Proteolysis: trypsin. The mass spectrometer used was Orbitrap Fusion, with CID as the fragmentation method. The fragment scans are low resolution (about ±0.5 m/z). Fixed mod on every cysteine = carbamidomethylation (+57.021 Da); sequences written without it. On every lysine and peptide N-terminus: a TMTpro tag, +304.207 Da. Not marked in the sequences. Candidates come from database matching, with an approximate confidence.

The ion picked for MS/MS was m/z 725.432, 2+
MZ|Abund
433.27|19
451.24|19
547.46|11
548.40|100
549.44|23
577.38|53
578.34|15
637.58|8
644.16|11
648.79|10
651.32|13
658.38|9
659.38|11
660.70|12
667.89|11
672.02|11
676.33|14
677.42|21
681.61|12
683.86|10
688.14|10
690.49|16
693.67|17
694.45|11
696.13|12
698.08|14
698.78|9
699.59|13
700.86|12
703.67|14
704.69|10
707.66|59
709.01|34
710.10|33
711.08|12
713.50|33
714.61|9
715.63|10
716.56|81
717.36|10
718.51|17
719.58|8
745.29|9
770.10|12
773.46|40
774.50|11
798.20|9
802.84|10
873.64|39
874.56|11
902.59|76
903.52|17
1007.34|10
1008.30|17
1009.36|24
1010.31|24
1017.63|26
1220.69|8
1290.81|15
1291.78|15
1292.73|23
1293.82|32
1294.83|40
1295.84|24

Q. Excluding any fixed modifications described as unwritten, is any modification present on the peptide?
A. None to report.

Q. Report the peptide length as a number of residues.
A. Length: 8 residues.

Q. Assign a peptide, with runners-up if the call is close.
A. QGSPVEPK [fairly confident]

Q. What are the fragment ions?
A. y2+ (548.40), parent-H2O++ (716.56), b6+ (902.59), b3+ (577.38), b5+ (773.46), y5+ (873.64), y7+ (1017.63), y3+ (677.42), y1+ (451.24), b1+ (433.27), b6+ iso1 (903.52), b3+ iso1 (578.34), y5+ iso1 (874.56), y3-H2O+ (659.38), b5+ iso1 (774.50)

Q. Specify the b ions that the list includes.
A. b1, b3, b5 and b6.